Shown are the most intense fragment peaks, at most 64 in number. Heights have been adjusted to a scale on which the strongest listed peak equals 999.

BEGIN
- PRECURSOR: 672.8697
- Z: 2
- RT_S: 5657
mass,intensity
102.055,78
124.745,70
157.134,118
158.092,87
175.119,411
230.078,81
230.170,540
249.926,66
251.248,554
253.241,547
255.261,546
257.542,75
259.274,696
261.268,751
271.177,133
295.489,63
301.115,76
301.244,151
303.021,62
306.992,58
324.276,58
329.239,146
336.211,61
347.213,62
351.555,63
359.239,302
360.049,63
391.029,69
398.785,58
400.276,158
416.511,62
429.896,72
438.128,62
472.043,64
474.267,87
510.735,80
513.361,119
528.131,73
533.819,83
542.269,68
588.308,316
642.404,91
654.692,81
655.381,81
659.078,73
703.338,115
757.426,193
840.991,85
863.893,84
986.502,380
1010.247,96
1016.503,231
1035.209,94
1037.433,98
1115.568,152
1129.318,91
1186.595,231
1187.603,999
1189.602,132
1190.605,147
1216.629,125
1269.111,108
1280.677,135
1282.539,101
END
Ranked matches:
1. (+229.16)-VALEDNDAIR 99%
Mods: a TMT 6/10/11-plex tag on the N-terminus; Molecular formula: C54[13C]4H98N15[15N]O20; Calculated mass: 1343.7248 Da; Matched intensity: 32%; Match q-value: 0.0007; From protein: Ectoine hydroxylase (MGAL_10B050214, A0A8B6EA29); Taxon: Mytilus galloprovincialis; Stretches of unproven order: A8-I9
Labelled peaks:
230.17  cleaved tag
175.12  y1
986.50  b7
588.31  y5
359.24  y3
1016.50  y9
757.43  b5
400.28  b2
301.24  a1
329.24  b1
271.18  y2-NH3
513.36  b3
703.34  y6
642.40  b4
158.09  y1-NH3
474.27  y4
102.06  immonium E
301.12  int. NDA

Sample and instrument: The biological material was derived from Mytilus galloprovincialis. Sample details: run type: fraction series; material: gills; mixed conditions: control, solvent control (acetone) and TDCPP 10 µg/L at 7 and 28 days; extract: high pH reversed-phase peptide fraction; fraction: fraction 1. The enzyme used for digestion was trypsin. Instrument used: LTQ Orbitrap Elite.